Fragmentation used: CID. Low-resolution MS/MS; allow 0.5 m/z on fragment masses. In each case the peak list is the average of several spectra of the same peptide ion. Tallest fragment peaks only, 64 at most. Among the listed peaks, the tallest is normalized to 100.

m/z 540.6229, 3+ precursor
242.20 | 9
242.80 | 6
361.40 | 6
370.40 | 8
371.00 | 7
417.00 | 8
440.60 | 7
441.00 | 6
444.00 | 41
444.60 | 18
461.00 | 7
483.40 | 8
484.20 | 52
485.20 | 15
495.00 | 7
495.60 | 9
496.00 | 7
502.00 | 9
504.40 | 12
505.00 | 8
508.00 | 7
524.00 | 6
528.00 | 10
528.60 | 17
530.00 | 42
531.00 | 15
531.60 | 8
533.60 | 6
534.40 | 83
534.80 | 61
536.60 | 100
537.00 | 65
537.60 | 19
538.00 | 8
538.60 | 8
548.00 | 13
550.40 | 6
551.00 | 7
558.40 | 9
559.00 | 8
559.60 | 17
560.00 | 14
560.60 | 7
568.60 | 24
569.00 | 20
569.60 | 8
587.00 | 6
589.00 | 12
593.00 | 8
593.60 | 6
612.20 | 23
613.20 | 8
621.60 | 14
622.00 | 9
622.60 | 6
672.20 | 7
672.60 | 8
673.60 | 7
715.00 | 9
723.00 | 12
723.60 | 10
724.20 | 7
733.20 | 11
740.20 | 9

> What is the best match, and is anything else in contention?
EFTGLGQFQQPIVR
Chance of being right: 0.99

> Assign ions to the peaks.
| m/z | ion |
|---|---|
| 484.20 | y_4 |
| 612.20 | y_5 |
| 740.20 | y_6 |
| 444.00 | y_7++ |
| 536.60 | y_9++ |
| 621.60 | y_11++ |
| 672.60 | y_12++ |
| 548.00 | b_5 |
| 733.20 | b_7 |
| 440.60 | b_8++ |
| 505.00 | b_9++ |
| 568.60 | b_10++ |
| 417.00 | b_4-H2O |
| 534.40 | precursor-H2O+++ |
| 485.20 | y_4 13C |
| 613.20 | y_5 13C |